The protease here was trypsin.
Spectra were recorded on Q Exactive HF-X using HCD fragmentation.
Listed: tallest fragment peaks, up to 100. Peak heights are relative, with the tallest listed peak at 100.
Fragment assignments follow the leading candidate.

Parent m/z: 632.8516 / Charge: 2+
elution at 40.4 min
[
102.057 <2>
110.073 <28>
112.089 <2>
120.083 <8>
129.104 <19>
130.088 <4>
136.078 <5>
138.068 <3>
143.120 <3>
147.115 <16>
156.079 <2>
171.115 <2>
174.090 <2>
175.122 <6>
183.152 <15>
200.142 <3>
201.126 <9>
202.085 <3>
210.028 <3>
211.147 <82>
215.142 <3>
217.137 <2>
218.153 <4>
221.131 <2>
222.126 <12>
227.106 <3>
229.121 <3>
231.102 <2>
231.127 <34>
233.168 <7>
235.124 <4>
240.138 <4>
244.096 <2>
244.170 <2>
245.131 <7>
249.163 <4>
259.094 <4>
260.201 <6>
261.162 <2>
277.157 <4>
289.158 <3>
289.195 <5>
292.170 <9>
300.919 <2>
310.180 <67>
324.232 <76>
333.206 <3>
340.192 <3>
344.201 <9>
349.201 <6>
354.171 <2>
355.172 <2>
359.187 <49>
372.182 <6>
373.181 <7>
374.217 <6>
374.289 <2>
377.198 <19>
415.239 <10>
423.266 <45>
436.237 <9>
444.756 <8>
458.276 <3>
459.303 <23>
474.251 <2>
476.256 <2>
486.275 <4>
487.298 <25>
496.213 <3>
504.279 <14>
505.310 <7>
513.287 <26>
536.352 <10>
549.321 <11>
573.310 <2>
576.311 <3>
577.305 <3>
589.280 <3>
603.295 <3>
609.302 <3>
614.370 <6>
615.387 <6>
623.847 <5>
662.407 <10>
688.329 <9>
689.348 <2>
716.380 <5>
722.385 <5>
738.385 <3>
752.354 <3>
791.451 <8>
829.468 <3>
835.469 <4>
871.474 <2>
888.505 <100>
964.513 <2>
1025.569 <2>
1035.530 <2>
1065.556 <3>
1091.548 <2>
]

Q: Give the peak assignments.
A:
102.057	imm. E
110.073	imm. H
112.089	imm. R-NH3
120.083	imm. F
175.122	y1
222.126	b2-H2O
240.138	b2
340.192	int PEI
349.201	a3
359.187	b3-H2O
377.198	b3
415.239	b7(2+)
436.237	y4
444.756	y8(2+)
474.251	b4
504.279	y9-H2O(2+)
513.287	y9(2+)
549.321	y5
603.295	b5
623.847	p-H2O(2+)
662.407	y6
716.380	b6
791.451	y7
829.468	b7
871.474	y8-NH3
888.505	y8
1025.569	y9

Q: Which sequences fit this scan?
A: (pyro)-QKHPEIIFGGR (confident, 99%)
Likely co-fragmented peptide: NSTEIILDM(ox)SK, charge 2, m/z 633.82; its peaks: y1 147.115, b2 202.085, y4 496.213, y5 609.302, y6 722.385, y7 835.469, y8 964.513, y9 1065.556